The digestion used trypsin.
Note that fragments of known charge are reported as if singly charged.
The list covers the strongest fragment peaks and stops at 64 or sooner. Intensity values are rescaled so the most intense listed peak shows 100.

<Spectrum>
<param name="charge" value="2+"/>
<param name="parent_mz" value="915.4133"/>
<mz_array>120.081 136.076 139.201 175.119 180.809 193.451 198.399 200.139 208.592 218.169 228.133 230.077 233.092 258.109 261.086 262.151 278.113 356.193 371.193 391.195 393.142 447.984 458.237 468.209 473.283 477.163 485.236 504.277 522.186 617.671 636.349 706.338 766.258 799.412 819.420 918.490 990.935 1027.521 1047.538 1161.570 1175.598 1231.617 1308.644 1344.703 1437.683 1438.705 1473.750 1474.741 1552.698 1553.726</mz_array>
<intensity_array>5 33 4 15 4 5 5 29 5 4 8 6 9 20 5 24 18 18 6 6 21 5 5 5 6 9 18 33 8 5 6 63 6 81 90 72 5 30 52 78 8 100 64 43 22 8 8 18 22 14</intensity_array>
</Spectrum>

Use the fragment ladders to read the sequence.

Precursor m/z 915.4133 at 2+ works out to 1828.812 Da neutral mass.

For the y series, read from the C-terminus and start from water plus a proton (19.018):
y1 175.119: +156.101 = R
y2 262.151: +87.032 = S
y3 391.195: +129.044 = E
y4 504.277: +113.082 = L/I
y6 706.338: +202.061 = possibly A + M, or D + S
y7 819.420: +113.082 = L/I
y8 918.490: +99.070 = V
y9 1047.538: +129.048 = E
y10 1161.570: +114.032 = N
y11 1308.644: +147.074 = F
y12 1437.683: +129.039 = E
y13 1552.698: +115.015 = D
From the final y ion to the whole peptide (MH+): 277.12 = possibly N + Y

Reading from the N-terminal end, the b series starts at a proton (1.007):
b2 278.113: +277.106 = possibly N + Y
b3 393.142: +115.029 = D
b4 522.186: +129.044 = E

So far the sequence reads [277.106 Da]DEFNEVL[202.061 Da]LESR, with masses in place of the unread parts. L is written for L/I.

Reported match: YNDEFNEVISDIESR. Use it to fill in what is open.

277.106 Da is YN, whose residues add up to 277.106.
202.061 Da is SD, whose residues add up to 202.059.
Its calculated mass is 1828.812 Da, and the precursor gives 1828.812.

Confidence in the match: confident, 99%
Explained peaks: 120.08 is imm F; 136.08 is imm Y; 175.12 is y1; 230.08 is int ND; 261.09 is b2-NH3; 262.15 is y2; 278.11 is b2; 391.20 is y3; 393.14 is b3; 504.28 is y4; 522.19 is b4; 706.34 is y6; 766.26 is b6-NH3; 819.42 is y7; 918.49 is y8; 1047.54 is y9; 1161.57 is y10; 1308.64 is y11; 1437.68 is y12; 1552.70 is y13